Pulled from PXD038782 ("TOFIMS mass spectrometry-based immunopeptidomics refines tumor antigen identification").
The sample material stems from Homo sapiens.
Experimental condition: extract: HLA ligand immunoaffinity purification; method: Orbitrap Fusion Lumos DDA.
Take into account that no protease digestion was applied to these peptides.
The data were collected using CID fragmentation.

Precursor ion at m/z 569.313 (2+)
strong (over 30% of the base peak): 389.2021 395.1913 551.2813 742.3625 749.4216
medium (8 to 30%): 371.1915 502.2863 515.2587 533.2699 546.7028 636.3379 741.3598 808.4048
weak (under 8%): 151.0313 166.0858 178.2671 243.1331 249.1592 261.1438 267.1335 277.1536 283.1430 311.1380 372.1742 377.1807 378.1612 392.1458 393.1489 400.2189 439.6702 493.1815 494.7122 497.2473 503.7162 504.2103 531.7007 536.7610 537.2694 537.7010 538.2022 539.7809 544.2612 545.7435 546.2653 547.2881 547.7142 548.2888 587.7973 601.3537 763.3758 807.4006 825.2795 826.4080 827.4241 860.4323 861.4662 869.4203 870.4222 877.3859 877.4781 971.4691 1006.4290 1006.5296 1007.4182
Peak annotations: y2 +EL = 261.1438, y3 +Q = 389.2021, y4 +I = 502.2863, y5 +V = 601.3537, y7 +PY = 861.4662, b2 +IY = 277.1536, b4 +PY = 537.2694, b5 +V = 636.3379, b6 +I = 749.4216, b7 +Q = 877.4781, b8 +E = 1006.5296, y2-H2O = 243.1331, y3-H2O = 371.1915, y3-NH3 = 372.1742, a2 = 249.1592
Candidates:
* IYPYVIQEL: near certain
Monoisotopic mass: 1136.6118 Da; Bond coverage: 6 of 8; Protein: Cytochrome c oxidase subunit 5A, mitochondrial (COX5A, P20674); Organism: Homo sapiens; Measured neutral mass: 1136.611 Da; Residues the ladder does not order: I1-Y2, P3-Y4